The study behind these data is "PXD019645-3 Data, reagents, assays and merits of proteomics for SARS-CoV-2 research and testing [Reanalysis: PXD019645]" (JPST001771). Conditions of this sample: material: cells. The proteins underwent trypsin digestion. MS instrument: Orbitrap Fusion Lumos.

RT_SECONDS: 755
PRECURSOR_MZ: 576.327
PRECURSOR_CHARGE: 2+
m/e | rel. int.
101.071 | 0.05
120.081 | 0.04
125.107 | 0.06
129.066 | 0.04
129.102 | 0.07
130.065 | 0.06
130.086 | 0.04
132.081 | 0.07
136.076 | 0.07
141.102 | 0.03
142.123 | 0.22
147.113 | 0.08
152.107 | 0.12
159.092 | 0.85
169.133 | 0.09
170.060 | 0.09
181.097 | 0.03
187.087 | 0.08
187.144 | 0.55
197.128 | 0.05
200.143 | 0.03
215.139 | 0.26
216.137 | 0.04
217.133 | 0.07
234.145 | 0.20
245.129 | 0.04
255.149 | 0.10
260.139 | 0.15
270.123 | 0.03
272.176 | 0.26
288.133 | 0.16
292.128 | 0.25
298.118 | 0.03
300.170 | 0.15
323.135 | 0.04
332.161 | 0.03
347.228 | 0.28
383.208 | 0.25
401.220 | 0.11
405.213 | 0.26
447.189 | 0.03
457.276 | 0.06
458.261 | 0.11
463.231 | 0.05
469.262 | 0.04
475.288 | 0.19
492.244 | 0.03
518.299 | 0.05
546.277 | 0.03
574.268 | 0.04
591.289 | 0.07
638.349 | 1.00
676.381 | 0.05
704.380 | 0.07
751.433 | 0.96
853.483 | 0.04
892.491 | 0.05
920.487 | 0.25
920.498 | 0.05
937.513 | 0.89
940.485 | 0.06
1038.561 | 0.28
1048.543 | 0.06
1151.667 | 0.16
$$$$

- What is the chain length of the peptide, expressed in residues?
  Residues: 9.

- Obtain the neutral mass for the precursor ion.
  The expression (m/z − 1.00728) × 2 evaluates to 1150.639 Da.

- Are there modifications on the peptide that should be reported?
  No, none to report.

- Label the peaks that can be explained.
  m/z 147.113: y(1)
m/z 234.145: y(2)
m/z 347.228: y(3)
m/z 475.288: y(4)
m/z 638.349: y(5)
m/z 751.433: y(6)
m/z 937.513: y(7)
m/z 469.262: y(7)^2
m/z 1038.561: y(8)
m/z 215.139: b(2)
m/z 401.220: b(3)
m/z 129.102: y(1)-H2O
m/z 130.086: y(1)-NH3
m/z 216.137: y(2)-H2O
m/z 457.276: y(4)-H2O
m/z 458.261: y(4)-NH3
m/z 920.487: y(7)-NH3
m/z 197.128: b(2)-H2O
m/z 383.208: b(3)-H2O
m/z 187.144: a(2)
m/z 260.139: TW-CO internal
m/z 270.123: TW-H2O internal
m/z 272.176: WL-CO internal
m/z 288.133: TW internal
m/z 292.128: YQ internal
m/z 300.170: WL internal
m/z 405.213: LYQ internal
m/z 463.231: WLY internal
m/z 492.244: YQLS internal
m/z 518.299: LYQL internal
m/z 591.289: WLYQ internal
m/z 101.071: immonium Q
m/z 136.076: immonium Y
m/z 159.092: immonium W

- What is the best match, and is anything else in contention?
  * LTWLYQLSK - confident

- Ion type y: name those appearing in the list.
  y1, y2, y3, y4, y5, y6, y7 and y8.

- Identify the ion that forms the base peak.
  At m/z 638.349 the ion is y(5), which denotes the last 5 residues (YQLSK), charge 1+.

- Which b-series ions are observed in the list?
  b2 and b3.